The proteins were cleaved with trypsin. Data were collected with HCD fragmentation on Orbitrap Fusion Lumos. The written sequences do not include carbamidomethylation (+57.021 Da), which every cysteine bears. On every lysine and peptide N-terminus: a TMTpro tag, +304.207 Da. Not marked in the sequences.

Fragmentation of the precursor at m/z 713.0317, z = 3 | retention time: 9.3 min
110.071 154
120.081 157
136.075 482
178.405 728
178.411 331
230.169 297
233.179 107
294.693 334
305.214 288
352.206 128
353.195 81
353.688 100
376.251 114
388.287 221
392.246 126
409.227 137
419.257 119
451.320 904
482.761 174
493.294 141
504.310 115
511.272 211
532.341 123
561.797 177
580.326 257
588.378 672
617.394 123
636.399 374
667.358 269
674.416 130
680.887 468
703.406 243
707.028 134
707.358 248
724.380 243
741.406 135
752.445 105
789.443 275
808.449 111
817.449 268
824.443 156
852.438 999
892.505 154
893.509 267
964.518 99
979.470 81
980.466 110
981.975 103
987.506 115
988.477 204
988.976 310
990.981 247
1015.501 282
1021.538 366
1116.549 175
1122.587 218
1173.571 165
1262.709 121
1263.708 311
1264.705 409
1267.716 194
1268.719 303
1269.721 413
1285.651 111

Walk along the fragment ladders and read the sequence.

Precursor: m/z 713.0317; charge: 3+; neutral mass: 2136.073 Da.

In the y series, reading runs from the C-terminus and begins at water plus a proton (19.018):
y1 451.320: +432.302 = K(+304.21)
y2 588.378: +137.058 = H
y3 703.406: +115.028 = D
y4 817.449: +114.043 = N
y5 964.518: +147.069 = F
y6 1021.538: +57.020 = G
y7 1122.587: +101.049 = T
y8 1285.651: +163.064 = Y
Spacing between the final y ion and MH+: 851.43 = an open gap

Beginning at a proton (1.007), read the b ions from the N-terminus:
b1 392.246: +391.239 = S with the terminal +304.21
b2 493.294: +101.048 = T
b3 580.326: +87.032 = S
b4 667.358: +87.032 = S
b5 724.380: +57.022 = G
b6 852.438: +128.058 = Q
b7 1015.501: +163.063 = Y
b8 1116.549: +101.048 = T
b9 1173.571: +57.022 = G

The assignment is STSSGQYTGFNDHK, and calculation gives its mass as 2136.073 Da.

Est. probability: 99%
Ions assigned: Imm-H at 110.07 | Imm-F at 120.08 | Imm-Y at 136.08 | y2^2+ at 294.69 | tag ion at 305.21 | y3^2+ at 352.21 | b1 at 392.25 | y4^2+ at 409.23 | y1 at 451.32 | y5^2+ at 482.76 | b2 at 493.29 | y6^2+ at 511.27 | y7^2+ at 561.80 | b3 at 580.33 | y2 at 588.38 | b4 at 667.36 | y3 at 703.41 | precursor-H2O^3+ at 707.03 | y9^2+ at 707.36 | b5 at 724.38 | y4 at 817.45 | a6 at 824.44 | b6 at 852.44 | y5 at 964.52 | a7 at 987.51 | b7 at 1015.50 | y6 at 1021.54 | b8 at 1116.55 | y7 at 1122.59 | b9 at 1173.57 | y8 at 1285.65